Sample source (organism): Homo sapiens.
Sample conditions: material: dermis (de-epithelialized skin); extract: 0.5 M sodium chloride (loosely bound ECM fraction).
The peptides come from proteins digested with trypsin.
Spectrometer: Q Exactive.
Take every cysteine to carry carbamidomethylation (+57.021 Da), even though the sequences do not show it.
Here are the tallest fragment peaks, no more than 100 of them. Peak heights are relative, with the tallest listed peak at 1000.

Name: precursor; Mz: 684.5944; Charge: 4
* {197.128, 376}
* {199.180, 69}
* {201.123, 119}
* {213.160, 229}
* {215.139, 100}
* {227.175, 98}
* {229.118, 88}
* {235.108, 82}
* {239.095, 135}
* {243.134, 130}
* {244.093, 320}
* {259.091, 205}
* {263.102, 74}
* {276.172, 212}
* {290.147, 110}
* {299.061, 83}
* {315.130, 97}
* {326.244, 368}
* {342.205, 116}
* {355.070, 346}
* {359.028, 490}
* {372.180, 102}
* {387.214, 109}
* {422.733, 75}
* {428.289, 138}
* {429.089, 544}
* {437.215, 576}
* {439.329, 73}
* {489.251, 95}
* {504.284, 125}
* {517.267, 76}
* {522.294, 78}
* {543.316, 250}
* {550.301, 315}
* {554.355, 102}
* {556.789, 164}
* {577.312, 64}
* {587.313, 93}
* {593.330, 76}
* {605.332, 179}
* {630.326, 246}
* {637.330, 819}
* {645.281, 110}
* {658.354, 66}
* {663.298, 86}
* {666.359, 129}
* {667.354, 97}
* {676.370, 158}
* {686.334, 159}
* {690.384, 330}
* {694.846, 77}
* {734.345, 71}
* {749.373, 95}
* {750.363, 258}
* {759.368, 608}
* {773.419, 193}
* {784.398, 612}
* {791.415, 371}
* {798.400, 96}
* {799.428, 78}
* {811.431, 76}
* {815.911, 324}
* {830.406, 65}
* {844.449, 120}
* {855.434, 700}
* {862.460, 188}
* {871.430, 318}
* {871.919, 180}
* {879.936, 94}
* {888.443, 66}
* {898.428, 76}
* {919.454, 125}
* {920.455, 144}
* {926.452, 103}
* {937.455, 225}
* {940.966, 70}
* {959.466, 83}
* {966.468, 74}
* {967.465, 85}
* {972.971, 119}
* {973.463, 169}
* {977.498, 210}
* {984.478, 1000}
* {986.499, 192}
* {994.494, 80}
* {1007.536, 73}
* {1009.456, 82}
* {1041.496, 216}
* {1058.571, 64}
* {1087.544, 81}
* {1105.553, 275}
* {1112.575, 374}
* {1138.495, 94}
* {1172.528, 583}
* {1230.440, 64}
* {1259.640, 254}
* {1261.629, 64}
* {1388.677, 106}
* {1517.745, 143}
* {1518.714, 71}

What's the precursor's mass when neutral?
2734.348 Da; that is (m/z − 1.00728) times 4.

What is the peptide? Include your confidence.
SVKIDFTADQIEEFKEAFSLFDR (0.99)

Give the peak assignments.
- 290.147: y2
- 437.215: y3
- 550.301: y4
- 637.330: y5
- 784.398: y6
- 855.434: y7
- 984.478: y8
- 1112.575: y9
- 556.789: y9++
- 1259.640: y10
- 630.326: y10++
- 1388.677: y11
- 694.846: y11++
- 1517.745: y12
- 759.368: y12++
- 815.911: y13++
- 879.936: y14++
- 937.455: y15++
- 972.971: y16++
- 428.289: b4
- 543.316: b5
- 690.384: b6
- 862.460: b8
- 977.498: b9
- 489.251: b9++
- 1105.553: b10
- 940.966: b16++
- 966.468: y8-H2O
- 967.465: y8-NH3
- 686.334: y11-NH3++
- 750.363: y12-H2O++
- 871.430: y14-NH3++
- 773.419: b7-H2O
- 387.214: b7-H2O++
- 844.449: b8-H2O
- 422.733: b8-H2O++
- 1087.544: b10-H2O
- 1041.496: b18-NH3++
- 201.123: internal SL
- 215.139: internal IE-CO
- 229.118: internal ID
- 235.108: internal FS
- 243.134: internal IE
- 244.093: internal DQ
- 259.091: internal EE
- 263.102: internal DF
- 276.172: internal FK
- 315.130: internal ADQ
- 372.180: internal IEE
- 504.284: internal KIDF

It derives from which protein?
Myosin light chain 4 (MYL4, P12829), residues 43 to 65.

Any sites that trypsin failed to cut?
2 found, after K3 and K15.